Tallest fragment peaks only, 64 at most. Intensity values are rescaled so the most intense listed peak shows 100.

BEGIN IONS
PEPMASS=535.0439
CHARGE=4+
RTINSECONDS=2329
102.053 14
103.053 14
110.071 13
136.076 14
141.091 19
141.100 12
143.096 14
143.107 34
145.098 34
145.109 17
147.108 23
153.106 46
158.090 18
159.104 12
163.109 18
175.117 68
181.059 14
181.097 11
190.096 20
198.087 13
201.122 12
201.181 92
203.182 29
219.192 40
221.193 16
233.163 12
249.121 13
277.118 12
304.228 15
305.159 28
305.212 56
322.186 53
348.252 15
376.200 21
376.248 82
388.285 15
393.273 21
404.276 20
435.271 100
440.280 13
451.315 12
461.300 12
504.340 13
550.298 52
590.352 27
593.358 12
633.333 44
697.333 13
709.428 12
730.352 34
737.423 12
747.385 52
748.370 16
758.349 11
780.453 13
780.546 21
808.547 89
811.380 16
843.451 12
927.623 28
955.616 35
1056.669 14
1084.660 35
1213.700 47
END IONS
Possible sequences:
1. [+304.2054]-AK[+304.2054]FEELNM[+15.9949]DLFR (confidence 99%)
Modified residues: an iTRAQ 8-plex tag on the N-terminus, an iTRAQ 8-plex tag on K2 and oxidation on M8 | Molecular formula: C82[13C]14H153N23[15N]2O27S | Monoisotopic mass: 2136.1499 Da | Bonds covered: 11 of 11 | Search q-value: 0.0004 | Order taken from the database: none
Fragment assignments: {"175.12": "y1", "322.19": "y2", "435.27": "y3", "550.30": "y4", "697.33": "y5", "811.38": "y6", "376.25": "b1", "808.55": "b2", "955.62": "b3", "1084.66": "b4", "1213.70": "b5", "158.09": "y1-NH3", "305.16": "y2-NH3", "633.33": "y5-CH4SO", "348.25": "a1", "780.55": "a2", "927.62": "a3", "1056.67": "a4", "249.12": "internal-FE-CO", "277.12": "internal-FE", "102.05": "immonium E", "305.21": "tag ion"}

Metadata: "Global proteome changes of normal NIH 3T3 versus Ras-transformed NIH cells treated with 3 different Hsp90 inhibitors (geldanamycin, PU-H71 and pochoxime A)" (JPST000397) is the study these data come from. The biological source of the sample is Mus musculus. The sample: material: cultured fibroblast cells; time: 24 h treatment; medium: DMEM with 10% fetal bovine serum; mixed in run: normal NIH-3T3 and Ras-transformed NIH-3T3 cells treated with vehicle (DMSO), geldanamycin, PU-H71 or pochoxime A. Cleavage enzyme: trypsin. The instrument used was TripleTOF 5600.